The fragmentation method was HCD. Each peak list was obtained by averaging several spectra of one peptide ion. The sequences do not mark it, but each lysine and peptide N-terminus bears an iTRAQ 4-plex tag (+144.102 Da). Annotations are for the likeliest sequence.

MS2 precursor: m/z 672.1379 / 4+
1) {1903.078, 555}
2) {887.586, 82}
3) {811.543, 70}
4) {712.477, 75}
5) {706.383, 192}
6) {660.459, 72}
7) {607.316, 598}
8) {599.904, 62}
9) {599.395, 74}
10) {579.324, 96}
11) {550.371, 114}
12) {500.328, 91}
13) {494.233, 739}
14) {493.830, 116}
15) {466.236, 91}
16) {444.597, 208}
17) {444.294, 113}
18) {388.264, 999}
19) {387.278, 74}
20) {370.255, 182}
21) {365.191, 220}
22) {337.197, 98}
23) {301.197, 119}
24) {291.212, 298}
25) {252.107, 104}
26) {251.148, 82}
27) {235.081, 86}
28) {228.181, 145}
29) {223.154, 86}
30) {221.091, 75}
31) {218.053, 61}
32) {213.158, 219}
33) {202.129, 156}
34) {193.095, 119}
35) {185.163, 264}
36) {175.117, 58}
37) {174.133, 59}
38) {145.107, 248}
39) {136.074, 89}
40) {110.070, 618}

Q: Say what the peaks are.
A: 291.212 y1; 388.264 y2; 660.459 y3; 387.278 y4²⁺; 887.586 y5; 444.294 y5²⁺; 493.830 y6²⁺; 550.371 y7²⁺; 599.904 y8²⁺; 202.129 b1; 365.191 b2; 494.233 b3; 607.316 b4; 706.383 b5; 370.255 y2-H2O; 174.133 a1; 337.197 a2; 466.236 a3; 579.324 a4; 185.163 internal LV-CO; 213.158 internal LV; 223.154 internal HL-CO; 251.148 internal HL; 252.107 internal NH; 500.328 internal NLK; 599.395 internal VNLK; 110.070 immonium H; 136.074 immonium Y; 145.107 tag ion

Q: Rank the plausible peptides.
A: GYELVSGGTDNHLVLVNLKPK
Chance of being right: 99%

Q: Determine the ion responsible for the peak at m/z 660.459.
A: Ion: y3. m/z: 660.459. Corresponds to the last 3 residues (KPK), charge 1+.

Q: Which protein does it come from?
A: Serine hydroxymethyltransferase 1, mitochondrial (SHM1, Q9SZJ5), residues 374 to 394.

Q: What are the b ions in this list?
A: b1, b2, b3, b4 and b5.